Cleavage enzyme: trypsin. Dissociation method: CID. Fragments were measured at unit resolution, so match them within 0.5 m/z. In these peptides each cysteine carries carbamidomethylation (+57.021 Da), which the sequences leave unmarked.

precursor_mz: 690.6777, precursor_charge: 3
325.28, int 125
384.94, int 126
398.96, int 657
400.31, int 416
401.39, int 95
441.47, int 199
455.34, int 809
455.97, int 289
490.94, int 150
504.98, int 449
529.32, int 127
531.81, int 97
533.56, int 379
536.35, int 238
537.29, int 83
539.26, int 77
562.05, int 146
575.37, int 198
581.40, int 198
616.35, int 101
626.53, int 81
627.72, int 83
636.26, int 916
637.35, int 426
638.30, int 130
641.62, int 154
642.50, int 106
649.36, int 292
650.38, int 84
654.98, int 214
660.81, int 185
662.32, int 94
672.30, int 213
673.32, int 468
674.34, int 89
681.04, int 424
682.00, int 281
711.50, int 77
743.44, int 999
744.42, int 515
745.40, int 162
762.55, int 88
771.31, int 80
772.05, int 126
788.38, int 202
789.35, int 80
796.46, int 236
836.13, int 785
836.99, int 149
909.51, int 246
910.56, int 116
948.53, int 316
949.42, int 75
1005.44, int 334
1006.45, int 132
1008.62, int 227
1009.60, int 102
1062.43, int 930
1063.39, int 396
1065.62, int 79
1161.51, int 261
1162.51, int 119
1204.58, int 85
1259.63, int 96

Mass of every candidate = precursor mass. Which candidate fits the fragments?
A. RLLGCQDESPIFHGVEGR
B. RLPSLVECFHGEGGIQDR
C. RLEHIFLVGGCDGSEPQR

Option C, RLEHIFLVGGCDGSEPQR.

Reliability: 0.99
Fragment matches: y3 (400.31); y4 (529.32); y5 (616.35); y6 (673.32); y7 (788.38); y9 (1005.44); y10 (1062.43); y10++ (531.81); y11 (1161.51); y11++ (581.40); y13++ (711.50); b4 (536.35); b5 (649.36); b5++ (325.28); b6 (796.46); b6++ (398.96); b7 (909.51); b7++ (455.34); b8 (1008.62); b8++ (504.98); b9 (1065.62); b9++ (533.56); b10++ (562.05); b15++ (836.13); b14-H2O++ (762.55); b17++ or y8 (948.53); y3 13C (401.39); b4 13C (537.29); b5 13C (650.38); y6 13C (674.34); y7 13C (789.35); b7 13C (910.56); y9 13C (1006.45); b8 13C (1009.60); y10 13C (1063.39); y11 13C (1162.51)